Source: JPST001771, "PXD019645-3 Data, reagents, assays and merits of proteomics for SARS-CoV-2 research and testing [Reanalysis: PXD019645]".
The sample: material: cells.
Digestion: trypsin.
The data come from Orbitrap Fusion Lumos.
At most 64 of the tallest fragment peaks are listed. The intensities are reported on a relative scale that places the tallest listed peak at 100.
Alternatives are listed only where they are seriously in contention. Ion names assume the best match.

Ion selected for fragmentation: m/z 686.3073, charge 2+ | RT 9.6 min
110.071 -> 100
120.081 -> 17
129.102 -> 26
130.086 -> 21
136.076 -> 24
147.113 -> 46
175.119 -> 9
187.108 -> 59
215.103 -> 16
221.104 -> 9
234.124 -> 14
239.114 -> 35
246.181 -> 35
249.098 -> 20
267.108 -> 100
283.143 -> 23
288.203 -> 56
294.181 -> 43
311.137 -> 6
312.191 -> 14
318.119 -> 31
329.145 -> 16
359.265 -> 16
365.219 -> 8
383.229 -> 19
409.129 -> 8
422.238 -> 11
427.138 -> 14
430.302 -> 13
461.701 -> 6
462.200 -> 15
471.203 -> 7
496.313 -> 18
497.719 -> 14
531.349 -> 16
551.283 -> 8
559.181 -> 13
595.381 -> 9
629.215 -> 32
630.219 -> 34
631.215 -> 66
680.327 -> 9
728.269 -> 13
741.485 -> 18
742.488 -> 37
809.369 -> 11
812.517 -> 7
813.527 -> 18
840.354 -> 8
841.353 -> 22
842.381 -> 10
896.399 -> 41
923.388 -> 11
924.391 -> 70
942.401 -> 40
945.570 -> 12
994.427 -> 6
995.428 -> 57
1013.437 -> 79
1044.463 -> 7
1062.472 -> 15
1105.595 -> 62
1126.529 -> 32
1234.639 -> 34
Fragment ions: 147.113 [y1 +K]; 422.238 [y3 +FQ]; 551.283 [y4 +E]; 680.327 [y5 +E]; 809.369 [y6 +E]; 896.399 [y7 +S]; 215.103 [b2 +DV]; 329.145 [b3 +N]; 129.102 [y1-H2O]; 130.086 [y1-NH3]; 311.137 [b3-H2O]; 187.108 [a2]; 120.081 [immonium F]
Best hit: DVNFSEEEFQK (0.98)
Modifications: none
Molecular formula: C60H86N14O23
Precursor mass error: +0.7 ppm
Matched intensity: 17%
Backbone bonds with an ion: 8 of 10
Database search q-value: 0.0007
Observed mass: 1370.600 Da
Stretches of unproven order: D1-V2, F9-Q10